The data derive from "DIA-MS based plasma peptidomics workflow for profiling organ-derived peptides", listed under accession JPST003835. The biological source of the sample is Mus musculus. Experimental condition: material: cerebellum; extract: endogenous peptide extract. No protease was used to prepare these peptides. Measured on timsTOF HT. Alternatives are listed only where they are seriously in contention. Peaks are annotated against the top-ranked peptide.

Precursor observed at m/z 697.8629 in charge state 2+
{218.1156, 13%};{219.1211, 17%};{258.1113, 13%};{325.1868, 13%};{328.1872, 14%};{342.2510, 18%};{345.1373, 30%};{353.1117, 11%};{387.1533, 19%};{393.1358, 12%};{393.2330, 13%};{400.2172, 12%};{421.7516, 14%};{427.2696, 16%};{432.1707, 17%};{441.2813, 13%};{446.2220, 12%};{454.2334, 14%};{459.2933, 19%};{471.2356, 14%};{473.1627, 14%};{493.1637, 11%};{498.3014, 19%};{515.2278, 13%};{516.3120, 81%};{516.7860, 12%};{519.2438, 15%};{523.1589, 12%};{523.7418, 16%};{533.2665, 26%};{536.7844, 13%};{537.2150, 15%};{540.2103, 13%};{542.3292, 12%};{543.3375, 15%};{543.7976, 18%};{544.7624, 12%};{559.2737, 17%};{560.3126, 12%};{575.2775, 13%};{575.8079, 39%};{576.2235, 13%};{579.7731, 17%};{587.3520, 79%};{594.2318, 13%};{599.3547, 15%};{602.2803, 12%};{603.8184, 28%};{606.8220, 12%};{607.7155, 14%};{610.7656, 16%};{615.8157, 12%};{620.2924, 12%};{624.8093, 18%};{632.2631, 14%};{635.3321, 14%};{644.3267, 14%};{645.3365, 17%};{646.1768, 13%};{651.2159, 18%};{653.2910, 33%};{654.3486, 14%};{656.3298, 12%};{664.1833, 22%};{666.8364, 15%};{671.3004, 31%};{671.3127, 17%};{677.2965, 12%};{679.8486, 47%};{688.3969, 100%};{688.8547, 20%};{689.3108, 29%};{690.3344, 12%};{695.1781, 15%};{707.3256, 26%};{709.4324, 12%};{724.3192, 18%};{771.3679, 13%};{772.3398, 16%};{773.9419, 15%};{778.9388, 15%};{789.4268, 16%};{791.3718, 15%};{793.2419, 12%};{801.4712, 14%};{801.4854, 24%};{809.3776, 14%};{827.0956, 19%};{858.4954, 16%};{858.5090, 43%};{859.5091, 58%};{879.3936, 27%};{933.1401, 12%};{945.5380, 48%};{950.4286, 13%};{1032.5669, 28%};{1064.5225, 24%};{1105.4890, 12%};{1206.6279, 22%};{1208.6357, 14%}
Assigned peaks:
y(3) +AGA	218.1156
y(5) +KI	459.2933
y(6) +G	516.3120
y(7) +A	587.3520
y(8) +T	688.3969
y(9) +L	801.4854
y(10) +G	858.5090
y(11) +S	945.5380
y(12) +S	1032.5669
y(12)^2	516.7860
y(13)^2 +S	560.3126
y(14) +S	1206.6279
y(14)^2	603.8184
y(15)^2 +T	654.3486
b(6)	537.2150
b(7) +G	594.2318
b(8) +L	707.3256
b(10) +TA	879.3936
b(12) +GK	1064.5225
y(15)-H2O^2	645.3365
b(3)-H2O	258.1113
b(4)-H2O	345.1373
b(5)-H2O	432.1707
b(7)-H2O	576.2235
b(8)-H2O	689.3108
b(14)-H2O^2	615.8157
b(15)-H2O^2	644.3267
p-H2O^2	688.8547
Top candidate: STSSSSGLTAGKIAGA
Chance of being right: 99%
Lower-ranked matches: n/a
PTMs: none
Formula: C56H99N17O24
Monoisotopic mass: 1393.7049 Da
Error: +4.6 ppm
Bond coverage: 13 of 15
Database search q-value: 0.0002
Source protein: MICOS complex subunit Mic60 (Immt, Q8CAQ8)
Order not shown by the fragments: A14-A16